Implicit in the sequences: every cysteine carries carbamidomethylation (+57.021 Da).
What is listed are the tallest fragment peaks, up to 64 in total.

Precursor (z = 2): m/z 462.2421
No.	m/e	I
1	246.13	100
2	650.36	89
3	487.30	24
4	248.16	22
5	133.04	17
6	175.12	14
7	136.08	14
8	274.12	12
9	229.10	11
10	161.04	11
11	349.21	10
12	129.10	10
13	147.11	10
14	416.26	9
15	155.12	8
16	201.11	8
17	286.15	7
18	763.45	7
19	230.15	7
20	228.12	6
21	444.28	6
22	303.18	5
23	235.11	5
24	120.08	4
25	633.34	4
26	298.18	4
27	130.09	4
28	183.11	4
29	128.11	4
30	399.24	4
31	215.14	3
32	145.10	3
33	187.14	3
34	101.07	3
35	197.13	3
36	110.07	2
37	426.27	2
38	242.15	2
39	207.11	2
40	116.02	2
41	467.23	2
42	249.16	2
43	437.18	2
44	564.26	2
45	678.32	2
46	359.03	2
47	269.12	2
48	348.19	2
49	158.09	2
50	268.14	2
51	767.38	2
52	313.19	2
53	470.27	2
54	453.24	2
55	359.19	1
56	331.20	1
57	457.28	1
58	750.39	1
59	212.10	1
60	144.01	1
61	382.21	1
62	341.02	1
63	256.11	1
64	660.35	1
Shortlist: {"CIYALQR": "very strong, 99%"}
Mods: only the fixed ones | Elemental formula: C40H66N12O11S | Calculated monoisotopic mass: 922.4695 Da | Error: +0.2 ppm | Bonds covered: 6 of 6 | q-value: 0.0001 | Residues whose order the peaks leave open: none
What each peak is:
- immonium Q, 101.07
- a1, 133.04
- immonium Y, 136.08
- y1-NH3, 158.09
- y1, 175.12
- internal-YA-CO, 207.11
- internal-YA, 235.11
- internal-LQ, 242.15
- a2, 246.13
- b2-H2O, 256.11
- b2, 274.12
- y2-NH3, 286.15
- y2, 303.18
- internal-ALQ, 313.19
- internal-IYA, 348.19
- y3-NH3, 399.24
- y3, 416.26
- b3, 437.18
- p-H2O++, 453.24
- y4-NH3, 470.27
- y4, 487.30
- y5-NH3, 633.34
- y5, 650.36
- y6, 763.45

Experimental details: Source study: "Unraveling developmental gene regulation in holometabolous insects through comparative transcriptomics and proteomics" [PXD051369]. Species of origin: Bombyx mori. Conditions of this sample: material: whole animal; time: egg, freshly laid (white); stage: egg. Digested with trypsin. Instrument = Orbitrap Exploris 480; fragmentation = HCD.